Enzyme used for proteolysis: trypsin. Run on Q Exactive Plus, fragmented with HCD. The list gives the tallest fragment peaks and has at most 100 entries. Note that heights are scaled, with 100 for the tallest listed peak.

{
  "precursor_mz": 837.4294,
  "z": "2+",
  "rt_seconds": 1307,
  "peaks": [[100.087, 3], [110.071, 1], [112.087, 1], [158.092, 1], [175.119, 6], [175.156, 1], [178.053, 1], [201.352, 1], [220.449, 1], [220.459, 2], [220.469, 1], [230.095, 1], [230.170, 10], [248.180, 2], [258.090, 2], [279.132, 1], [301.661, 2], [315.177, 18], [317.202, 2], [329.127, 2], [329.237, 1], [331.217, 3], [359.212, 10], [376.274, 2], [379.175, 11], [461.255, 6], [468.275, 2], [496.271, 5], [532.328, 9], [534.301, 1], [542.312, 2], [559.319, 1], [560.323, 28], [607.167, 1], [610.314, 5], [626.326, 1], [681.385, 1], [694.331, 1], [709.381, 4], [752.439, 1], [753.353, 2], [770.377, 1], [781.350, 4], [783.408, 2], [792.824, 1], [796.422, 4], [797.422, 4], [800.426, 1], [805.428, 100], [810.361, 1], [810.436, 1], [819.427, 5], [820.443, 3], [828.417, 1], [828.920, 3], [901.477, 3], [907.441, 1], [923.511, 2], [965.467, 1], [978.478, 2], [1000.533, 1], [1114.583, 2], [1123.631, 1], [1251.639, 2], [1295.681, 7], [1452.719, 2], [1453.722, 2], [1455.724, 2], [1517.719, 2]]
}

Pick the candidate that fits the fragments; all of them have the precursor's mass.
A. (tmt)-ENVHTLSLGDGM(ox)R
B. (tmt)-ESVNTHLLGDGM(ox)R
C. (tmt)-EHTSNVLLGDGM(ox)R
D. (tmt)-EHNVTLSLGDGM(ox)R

Which one? D, (tmt)-EHNVTLSLGDGM(ox)R. The number of matched b and y ions is 9 for A, 5 for B, 6 for C and 11 for D.

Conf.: 99%
Identified fragments: 175.119 -> y1 | 379.175 -> y3 | 965.467 -> y9 | 359.212 -> b1 | 496.271 -> b2 | 610.314 -> b3 | 709.381 -> b4 | 810.436 -> b5 | 923.511 -> b6 | 1123.631 -> b8 | 1295.681 -> b10 | 158.092 -> y1-NH3 | 315.177 -> y3-CH4SO | 800.426 -> y8-CH4SO | 901.477 -> y9-CH4SO | 1114.583 -> y11-CH4SO | 1251.639 -> y12-CH4SO | 331.217 -> a1 | 468.275 -> a2 | 681.385 -> a4 | 805.428 -> parent-CH4SO++ | 828.417 -> parent-H2O++ | 828.920 -> parent-NH3++ | 110.071 -> Imm-H | 112.087 -> Imm-R-NH3 | 230.170 -> cleaved tag